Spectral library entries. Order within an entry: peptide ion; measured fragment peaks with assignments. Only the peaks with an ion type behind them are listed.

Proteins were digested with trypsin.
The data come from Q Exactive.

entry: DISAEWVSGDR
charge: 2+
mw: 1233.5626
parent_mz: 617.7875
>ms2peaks
131.081=4% "internal SA-CO"
159.076=11% "internal SA"
159.091=5% "imm. W"
175.119=30% "y1"
201.123=100% "a2"
229.118=26% "b2"
288.117=4% "internal SAE"
298.139=14% "b3-H2O"
316.151=3% "b3"
347.165=4% "y3"
369.178=5% "b4-H2O"
417.172=4% "y4-NH3"
434.197=28% "y4"
533.266=25% "y5"
719.349=41% "y6"
848.387=21% "y7"
919.418=19% "y8"
1006.456=37% "y9"
Estimated confidence: 99%

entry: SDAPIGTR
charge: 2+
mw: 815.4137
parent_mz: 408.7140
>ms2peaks
131.081=5% "internal GT-CO"
141.102=3% "internal AP-CO"
158.092=7% "y1-NH3"
159.077=2% "internal GT"
169.098=2% "internal AP"
175.071=34% "a2"
175.119=12% "y1"
183.149=31% "internal PI-CO"
203.066=78% "b2"
211.144=8% "internal PI"
246.108=2% "a3"
259.139=3% "y2-NH3"
272.166=62% "y5²⁺"
274.103=8% "b3"
276.166=2% "y2"
316.163=8% "y3-NH3"
333.188=55% "y3"
429.245=3% "y4-NH3"
446.272=52% "y4"
525.315=6% "y5-H2O"
526.300=7% "y5-NH3"
543.325=100% "y5"
596.354=2% "y6-H2O"
614.361=32% "y6"
729.386=2% "y7"
Estimated confidence: 99%

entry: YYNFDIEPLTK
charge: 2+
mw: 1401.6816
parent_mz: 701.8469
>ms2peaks
120.081=4% "imm. F"
136.076=100% "imm. Y"
147.112=2% "y1"
211.143=3% "internal PL"
234.122=4% "internal NF-CO"
248.159=10% "y2"
262.118=3% "internal NF"
278.115=7% "internal YN"
299.139=47% "a2"
312.190=3% "internal PLT"
327.132=8% "b2"
441.180=5% "b3"
458.296=47% "y4"
569.329=4% "y5-H2O"
815.451=11% "y7"
962.514=3% "y8"
Estimated confidence: 99%

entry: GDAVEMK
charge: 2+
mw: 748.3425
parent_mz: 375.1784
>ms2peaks
129.102=60% "y1-H2O"
130.086=45% "y1-NH3"
143.118=35% "internal AV-CO"
145.061=39% "a2"
147.113=100% "y1"
159.076=16% "internal DA-CO"
171.113=42% "internal AV"
173.055=45% "b2"
187.071=6% "internal DA"
201.123=9% "internal VE-CO"
229.117=32% "internal VE"
244.092=17% "b3"
278.153=93% "y2"
300.155=39% "internal AVE"
389.185=94% "y3-H2O"
407.197=41% "y3"
506.266=51% "y4"
577.300=49% "y5"
Estimated confidence: 99%

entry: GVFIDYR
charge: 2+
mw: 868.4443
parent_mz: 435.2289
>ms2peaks
120.081=70% "imm. F"
129.102=87% "a2"
136.076=7% "imm. Y"
157.097=5% "b2"
175.119=10% "y1"
233.165=23% "internal FI-CO"
261.160=5% "internal FI"
279.099=5% "internal DY"
338.182=100% "y2"
453.208=23% "y3"
566.291=8% "y4"
713.359=35% "y5"
Estimated confidence: 90%
Other possibilities: GVFLDYR - 5%